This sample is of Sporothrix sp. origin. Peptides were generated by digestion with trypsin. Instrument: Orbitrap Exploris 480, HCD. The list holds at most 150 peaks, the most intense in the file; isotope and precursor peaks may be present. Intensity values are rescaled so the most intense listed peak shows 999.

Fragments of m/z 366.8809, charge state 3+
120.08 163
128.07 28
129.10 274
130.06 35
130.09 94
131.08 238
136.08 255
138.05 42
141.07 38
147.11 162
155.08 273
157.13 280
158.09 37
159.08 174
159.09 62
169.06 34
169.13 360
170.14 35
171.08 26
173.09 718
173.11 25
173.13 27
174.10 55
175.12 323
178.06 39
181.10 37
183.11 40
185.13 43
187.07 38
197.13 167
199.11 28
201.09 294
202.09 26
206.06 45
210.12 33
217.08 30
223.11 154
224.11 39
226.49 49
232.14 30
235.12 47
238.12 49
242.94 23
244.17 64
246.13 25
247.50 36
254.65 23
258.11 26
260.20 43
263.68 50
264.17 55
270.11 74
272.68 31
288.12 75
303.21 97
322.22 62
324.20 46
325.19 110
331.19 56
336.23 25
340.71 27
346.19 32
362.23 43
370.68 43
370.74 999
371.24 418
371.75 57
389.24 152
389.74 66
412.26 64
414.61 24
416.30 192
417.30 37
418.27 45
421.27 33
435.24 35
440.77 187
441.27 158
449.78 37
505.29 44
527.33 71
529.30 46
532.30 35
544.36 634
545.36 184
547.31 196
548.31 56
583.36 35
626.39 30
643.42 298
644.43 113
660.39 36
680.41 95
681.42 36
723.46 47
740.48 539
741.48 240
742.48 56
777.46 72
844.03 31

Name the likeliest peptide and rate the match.
AEGTPVQLKR (0.99)

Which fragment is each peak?
175.12 [y1]; 303.21 [y2]; 416.30 [y3]; 544.36 [y4]; 272.68 [y4^2]; 643.42 [y5]; 322.22 [y5^2]; 740.48 [y6]; 370.74 [y6^2]; 421.27 [y7^2]; 449.78 [y8^2]; 201.09 [b2]; 258.11 [b3]; 158.09 [y1-NH3]; 527.33 [y4-NH3]; 264.17 [y4-NH3^2]; 626.39 [y5-NH3]; 723.46 [y6-NH3]; 362.23 [y6-NH3^2]; 412.26 [y7-H2O^2]; 440.77 [y8-H2O^2]; 505.29 [y9-H2O^2]; 173.09 [a2]; 131.08 [GT-CO internal]; 141.07 [GT-H2O internal]; 159.08 [GT internal]; 169.06 [EG-H2O internal]; 169.13 [PV-CO internal]; 181.10 [TP-H2O internal]; 187.07 [EG internal]; 197.13 [PV internal]; 199.11 [TP internal]; 270.11 [EGT-H2O internal]; 288.12 [EGT internal]; 325.19 [PVQ internal]; 170.14 [PV-CO internal isotope]; 174.10 [a2 isotope]; 202.09 [b2 isotope]; 371.24 [y6^2 isotope]; 371.75 [y6^2 2nd isotope]; 417.30 [y3 isotope]; 441.27 [y8-H2O^2 isotope]; 545.36 [y4 isotope]; 644.43 [y5 isotope]; 741.48 [y6 isotope]; 742.48 [y6 2nd isotope]